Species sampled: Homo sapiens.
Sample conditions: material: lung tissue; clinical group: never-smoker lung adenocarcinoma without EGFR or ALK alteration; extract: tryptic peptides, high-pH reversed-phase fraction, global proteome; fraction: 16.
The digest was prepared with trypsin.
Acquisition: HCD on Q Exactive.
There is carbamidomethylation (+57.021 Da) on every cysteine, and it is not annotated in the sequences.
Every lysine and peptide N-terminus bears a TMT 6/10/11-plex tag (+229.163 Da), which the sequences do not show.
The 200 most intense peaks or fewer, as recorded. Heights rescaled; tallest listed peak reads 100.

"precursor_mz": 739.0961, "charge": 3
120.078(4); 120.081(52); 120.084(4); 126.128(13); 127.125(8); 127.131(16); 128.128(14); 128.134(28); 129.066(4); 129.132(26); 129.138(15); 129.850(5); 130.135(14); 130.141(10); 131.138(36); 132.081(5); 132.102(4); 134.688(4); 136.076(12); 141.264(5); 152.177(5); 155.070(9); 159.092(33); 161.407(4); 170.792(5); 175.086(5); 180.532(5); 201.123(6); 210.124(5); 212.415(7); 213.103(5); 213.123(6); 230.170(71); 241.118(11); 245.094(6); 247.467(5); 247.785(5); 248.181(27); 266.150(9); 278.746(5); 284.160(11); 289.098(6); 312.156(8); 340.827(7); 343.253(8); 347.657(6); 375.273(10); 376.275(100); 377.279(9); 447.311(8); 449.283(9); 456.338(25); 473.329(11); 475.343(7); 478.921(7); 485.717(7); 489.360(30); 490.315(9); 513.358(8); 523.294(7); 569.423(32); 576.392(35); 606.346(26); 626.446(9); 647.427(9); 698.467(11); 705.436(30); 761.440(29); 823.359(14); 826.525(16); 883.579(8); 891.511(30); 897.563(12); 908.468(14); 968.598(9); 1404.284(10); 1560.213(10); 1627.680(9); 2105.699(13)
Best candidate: LLLEQAANEIWESIK, probability 0.99
Elemental formula: C96[13C]8H169N21[15N]2O29 | Calculated monoisotopic mass: 2214.2666 Da | Error: -0.0 ppm | Explained intensity: 56% | Cleavages seen: 12 of 14 | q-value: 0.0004 | Protein's organism: Homo sapiens | Order not shown by the fragments: N8-I10
Fragment annotation: 126.13 tag reporter | 127.13 tag reporter | 127.13 tag reporter | 128.13 tag reporter | 128.13 tag reporter | 129.13 tag reporter | 129.14 tag reporter | 130.14 tag reporter | 130.14 tag reporter | 131.14 tag reporter | 159.09 imm. W | 230.17 whole tag | 343.25 b1 | 376.28 y1 | 377.28 y1+i | 456.34 b2 | 489.36 y2 | 569.42 b3 | 576.39 y3 | 698.47 b4 | 705.44 y4 | 826.53 b5 | 891.51 y5 | 897.56 b6 | 968.60 b7